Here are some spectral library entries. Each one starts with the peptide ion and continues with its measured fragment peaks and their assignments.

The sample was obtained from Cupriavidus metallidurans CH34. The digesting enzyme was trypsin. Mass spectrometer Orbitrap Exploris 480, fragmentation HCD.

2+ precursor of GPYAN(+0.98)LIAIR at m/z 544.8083
120.081	394	?
127.086	999	a2
127.097	98	?
129.102	178	?
130.087	60	?
136.076	830	imm. Y
143.118	114	?
147.113	172	?
155.066	45	?
155.081	963	b2
159.091	72	?
159.113	76	?
173.128	56	?
175.119	374	y1
185.128	87	int IA
215.137	68	?
233.129	193	?
236.801	54	?
267.110	94	?
271.178	61	y2-NH3
290.150	133	a3
317.218	163	?
318.143	276	b3
324.130	84	?
342.208	88	y3-NH3
359.242	116	y3
360.734	58	?
389.181	80	b4
432.239	146	?
472.325	230	y4
585.409	537	y5
586.404	73	?
662.347	99	?
699.459	97	?
700.438	648	y6
770.494	133	?
771.474	615	y7
933.550	82	?
934.540	393	y8
Est. probability: 99%

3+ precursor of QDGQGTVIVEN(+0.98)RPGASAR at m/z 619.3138
154.792	77	?
158.090	66	y1-NH3
175.118	267	y1
186.123	188	?
198.087	95	?
199.072	70	?
216.098	73	a2
226.081	122	b2-H2O
227.065	176	b2-NH3
240.133	98	?
244.092	105	b2
283.103	227	b3-H2O
301.113	113	b3
357.705	999	y7²⁺
373.210	315	?
399.153	69	?
412.147	101	b4-NH3
415.216	240	y8²⁺
476.209	81	?
477.209	90	?
479.739	99	y9²⁺
529.275	181	y10²⁺
529.767	168	?
535.172	101	?
548.253	90	?
552.065	78	?
552.197	105	?
558.300	244	y6
585.815	446	y11²⁺
601.311	87	?
602.300	92	?
607.646	144	?
607.960	97	?
613.312	375	precursor-H2O³⁺
635.346	406	y12²⁺
685.877	163	y13²⁺
705.371	181	y14-H2O²⁺
714.386	661	y14²⁺
741.694	73	?
770.405	80	?
806.919	289	y16²⁺
864.432	118	y17²⁺
942.439	88	?
984.048	79	?
1011.482	137	?
1040.510	102	y10-NH3
1681.438	71	?
Est. probability: 99%

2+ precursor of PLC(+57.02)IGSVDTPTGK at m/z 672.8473
143.118	50	?
147.113	493	y1
152.057	89	?
155.082	112	?
157.134	55	?
171.113	241	?
171.150	82	?
173.092	552	?
173.129	38	?
175.119	145	?
181.097	94	?
183.149	386	a2
199.107	210	?
200.104	44	?
201.087	999	?
201.109	63	?
202.087	73	?
204.134	99	y2
211.143	167	b2
213.087	74	?
227.174	41	?
228.135	60	?
230.113	45	?
231.097	54	?
238.120	43	int PTG-H2O
244.093	39	?
246.127	92	?
256.128	78	int PTG
260.198	212	?
262.117	48	?
274.120	90	?
280.164	74	?
284.124	48	int SVD-H2O
288.204	86	?
299.171	46	?
302.136	151	int SVD
309.154	70	?
327.167	66	?
332.128	48	?
371.175	281	b3
373.282	90	?
384.227	44	y4-H2O
402.235	234	y4
410.201	44	?
427.229	68	?
428.218	59	?
457.266	54	?
460.114	67	?
460.200	63	?
471.268	50	?
472.252	76	?
486.366	107	?
498.243	41	?
503.286	116	y5
513.294	59	?
521.811	271	?
557.255	183	?
563.328	54	?
563.836	80	?
572.337	83	?
573.195	47	?
615.415	62	?
618.311	59	y6
626.295	145	?
628.291	45	?
640.833	93	?
642.358	53	?
655.365	52	?
664.338	47	precursor-NH3²⁺
670.339	244	?
716.455	197	?
765.413	48	?
771.401	65	?
773.367	171	?
783.423	133	?
813.434	43	?
826.497	40	?
827.495	113	?
843.437	42	?
844.519	187	?
845.504	61	?
861.433	235	y9
866.455	51	?
884.486	62	?
896.490	42	?
898.480	66	?
900.458	65	?
927.560	41	?
945.559	298	?
947.552	43	?
953.470	38	?
955.533	40	?
974.519	100	y10
987.506	71	?
1000.538	38	?
1012.574	77	?
1042.611	429	?
1056.531	41	?
1134.544	133	y11
1143.651	98	?
Est. probability: 99%

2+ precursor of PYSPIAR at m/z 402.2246
86.097	428	imm. L/I
102.055	86	?
112.088	76	imm. R-NH3
120.081	92	?
128.107	77	?
129.103	82	?
130.065	91	?
130.087	51	?
136.075	242	imm. Y
147.113	117	?
157.098	60	int SP-CO
159.091	249	?
170.060	87	?
173.128	965	?
175.119	428	y1
183.149	61	?
185.092	54	int SP
201.125	119	?
228.650	84	y4²⁺
232.141	146	?
233.128	957	a2
246.155	91	y2
251.103	65	int YS
261.124	254	b2
345.223	103	?
348.157	93	b3
359.241	79	y3
439.267	102	y4-NH3
445.332	62	?
456.295	416	y4
457.293	82	?
473.284	141	?
525.970	57	?
543.324	999	y5
557.385	67	?
602.326	557	?
648.563	55	?
688.382	72	y6-H2O
706.387	756	y6
Est. probability: 99%

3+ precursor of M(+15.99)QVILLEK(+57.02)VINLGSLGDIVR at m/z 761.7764
159.093	91	?
165.069	656	?
169.098	201	?
171.112	121	int LG
172.072	181	?
173.129	66	int SL-CO
175.119	336	y1
183.149	69	?
184.071	56	?
185.129	54	?
185.165	141	int VI-CO
186.123	359	?
195.077	76	?
197.129	74	?
198.088	61	?
199.181	157	int IL-CO
200.139	65	int QV-CO
201.123	55	int SL
211.144	89	?
212.103	209	b2-CH4SO
213.160	155	int VI
215.138	100	?
227.176	175	int IL
228.134	180	int QV
258.090	57	b2-H2O
259.074	199	b2-NH3
266.114	86	?
272.159	64	?
274.100	53	?
276.101	779	b2
276.136	98	?
280.130	218	?
283.141	118	?
283.177	86	?
285.156	240	int NLG
297.154	66	int EK(+57.02)-H2O
311.171	290	b3-CH4SO
315.166	126	int EK(+57.02)
326.241	78	int VIL
342.204	68	?
357.165	55	b3-H2O
358.139	150	b3-NH3
366.131	51	?
375.169	832	b3
376.225	67	?
387.272	220	y3
424.258	78	b4-CH4SO
482.265	71	?
488.254	151	b4
504.277	143	?
506.279	187	b8-NH3²⁺
527.326	102	?
532.321	58	?
534.218	64	?
537.306	78	?
546.253	56	?
555.325	65	b9-H2O²⁺
559.323	241	y5
564.326	59	b9²⁺
601.341	79	b5
617.358	126	?
618.350	62	?
640.402	178	?
641.380	60	?
672.401	136	y6
720.931	92	y13²⁺
732.381	53	?
736.464	54	?
744.344	74	?
753.482	163	?
754.476	65	?
759.435	214	y7
785.957	86	?
789.409	240	?
799.430	76	y8-NH3
816.457	999	y8
841.991	83	y15²⁺
852.560	77	?
867.532	64	?
899.028	95	?
929.534	329	y9
955.082	91	y17²⁺
956.072	80	?
959.507	256	?
978.526	64	?
980.588	72	?
1043.583	848	y10
1072.608	122	?
1156.661	799	y11
1255.738	444	y12
1440.854	119	y13
1441.860	139	y13 M+1
1569.893	115	y14
1570.859	96	?
1683.014	65	?
1683.987	69	?
Est. probability: 90%